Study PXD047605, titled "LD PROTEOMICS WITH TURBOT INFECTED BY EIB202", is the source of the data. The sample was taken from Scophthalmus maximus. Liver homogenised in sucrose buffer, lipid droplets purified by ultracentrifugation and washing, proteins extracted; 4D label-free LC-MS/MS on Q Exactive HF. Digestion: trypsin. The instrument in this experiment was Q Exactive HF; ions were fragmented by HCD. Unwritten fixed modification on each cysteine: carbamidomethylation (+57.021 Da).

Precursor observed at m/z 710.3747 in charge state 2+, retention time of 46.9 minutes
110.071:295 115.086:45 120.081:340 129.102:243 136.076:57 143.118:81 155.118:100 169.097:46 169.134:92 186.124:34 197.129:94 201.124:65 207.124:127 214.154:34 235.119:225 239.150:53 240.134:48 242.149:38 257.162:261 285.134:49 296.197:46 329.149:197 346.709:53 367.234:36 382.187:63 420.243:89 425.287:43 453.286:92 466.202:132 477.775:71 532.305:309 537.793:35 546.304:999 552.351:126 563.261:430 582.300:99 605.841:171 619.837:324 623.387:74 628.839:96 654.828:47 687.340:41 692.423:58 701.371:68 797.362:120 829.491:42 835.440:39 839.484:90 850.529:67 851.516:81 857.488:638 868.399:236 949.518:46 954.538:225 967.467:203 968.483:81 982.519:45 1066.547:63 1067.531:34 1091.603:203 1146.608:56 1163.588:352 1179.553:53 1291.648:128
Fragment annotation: 329.149 = y2 +FY; 563.261 = y4 +PH; 797.362 = y6 +SF; 868.399 = y7 +A; 967.467 = y8 +V; 1163.588 = y10 +PV; 582.300 = y10++; 1291.648 = y12 +GA; 186.124 = b2 +KG; 257.162 = b3 +A; 453.286 = b5 +PV; 552.351 = b6 +V; 623.387 = b7 +A; 857.488 = b9 +SF; 954.538 = b10 +P; 477.775 = b10++; 1091.603 = b11 +H; 546.304 = b11++; 619.837 = b12++ +F; 169.097 = b2-NH3; 239.150 = b3-H2O; 240.134 = b3-NH3; 346.709 = b8-H2O++; 839.484 = b9-H2O; 420.243 = b9-H2O++; 537.793 = b11-NH3++; 425.287 = a5; 829.491 = a9; 701.371 = precursor-H2O++; 169.134 = int PV-CO; 197.129 = int PV; 207.124 = int PH-CO; 235.119 = int PH; 285.134 = int HF; 296.197 = int PVV; 367.234 = int APVV; 382.187 = int FPH; 110.071 = Imm-H; 120.081 = Imm-F; 136.076 = Imm-Y
Proposed sequence: KGAPVVASFPHFY
Chance of being right: 99%
PTMs: none | Molecular formula: C70H98N16O16 | Precursor mass error: +0.1 ppm | Explained intensity: 77% | Bond coverage: 10 of 12